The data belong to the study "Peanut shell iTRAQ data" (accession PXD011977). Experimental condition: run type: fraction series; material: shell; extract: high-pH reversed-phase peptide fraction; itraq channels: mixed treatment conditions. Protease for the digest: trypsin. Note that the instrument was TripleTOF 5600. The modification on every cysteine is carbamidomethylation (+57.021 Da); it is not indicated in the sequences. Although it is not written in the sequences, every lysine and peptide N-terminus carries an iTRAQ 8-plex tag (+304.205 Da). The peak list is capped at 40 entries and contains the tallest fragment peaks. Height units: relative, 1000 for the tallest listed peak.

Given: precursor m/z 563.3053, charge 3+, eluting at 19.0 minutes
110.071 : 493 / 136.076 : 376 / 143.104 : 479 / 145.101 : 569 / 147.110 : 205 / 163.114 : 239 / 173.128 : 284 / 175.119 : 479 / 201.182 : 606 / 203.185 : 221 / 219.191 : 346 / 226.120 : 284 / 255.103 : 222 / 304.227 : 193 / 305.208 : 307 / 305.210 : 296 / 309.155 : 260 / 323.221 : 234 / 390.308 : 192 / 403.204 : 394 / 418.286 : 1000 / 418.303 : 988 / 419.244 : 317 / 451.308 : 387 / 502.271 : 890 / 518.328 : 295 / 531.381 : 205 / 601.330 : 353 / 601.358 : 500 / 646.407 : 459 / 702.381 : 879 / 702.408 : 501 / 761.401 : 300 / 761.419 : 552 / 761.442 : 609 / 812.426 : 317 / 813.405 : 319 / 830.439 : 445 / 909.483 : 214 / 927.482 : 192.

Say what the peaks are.
175.119: y1 +R, 403.204: y3 +NN, 502.271: y4 +V, 601.330: y5 +V, 702.381: y6 +T, 830.439: y7 +Q, 927.482: y8 +P, 418.303: b1 +L, 531.381: b2 +I, 646.407: b3 +D, 761.442: b4 +D, 812.426: y7-H2O, 813.405: y7-NH3, 909.483: y8-H2O, 390.308: a1, 226.120: PQ internal, 305.210: intact tag

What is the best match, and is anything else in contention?
1. LIDDPQTVVNNR, 99%

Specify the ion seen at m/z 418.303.
Ion: b1. m/z: 418.303. Corresponds to the first residue (L), charge 1+.